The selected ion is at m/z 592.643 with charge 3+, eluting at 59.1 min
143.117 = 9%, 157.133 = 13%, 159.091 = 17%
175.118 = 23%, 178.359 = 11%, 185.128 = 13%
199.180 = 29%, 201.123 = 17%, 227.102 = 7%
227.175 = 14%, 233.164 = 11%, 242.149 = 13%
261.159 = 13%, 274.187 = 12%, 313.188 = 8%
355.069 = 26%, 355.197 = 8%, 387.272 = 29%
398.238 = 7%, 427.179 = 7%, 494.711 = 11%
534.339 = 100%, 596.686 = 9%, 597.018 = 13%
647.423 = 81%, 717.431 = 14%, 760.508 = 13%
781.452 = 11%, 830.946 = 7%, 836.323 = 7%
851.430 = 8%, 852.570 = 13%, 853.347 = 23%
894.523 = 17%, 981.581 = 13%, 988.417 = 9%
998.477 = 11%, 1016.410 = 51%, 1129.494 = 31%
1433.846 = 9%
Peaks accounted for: 175.118 y1, 274.187 y2, 387.272 y3, 534.339 y4, 647.423 y5, 760.508 y6, 853.347 b7, 427.179 b7++, 1016.410 b8, 1129.494 b9, 988.417 a8, 199.180 internal-LL-CO, 227.175 internal-LL, 233.164 internal-LF-CO, 261.159 internal-LF, 159.091 W immonium
Putative peptide: WGEHEVDYLLFIVR (99%)
Modifications: none
Calculated monoisotopic mass: 1774.9043 Da
Intensity explained: 63%
Bond coverage: 7 of 13
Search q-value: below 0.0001
Order not shown by the fragments: W1-D7

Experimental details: Sample organism: Arabidopsis thaliana. Conditions of this sample: material: whole seedlings; time: 11 days old. Proteins were proteolysed with trypsin. MS2 spectra: HCD, acquired on Orbitrap Fusion Lumos.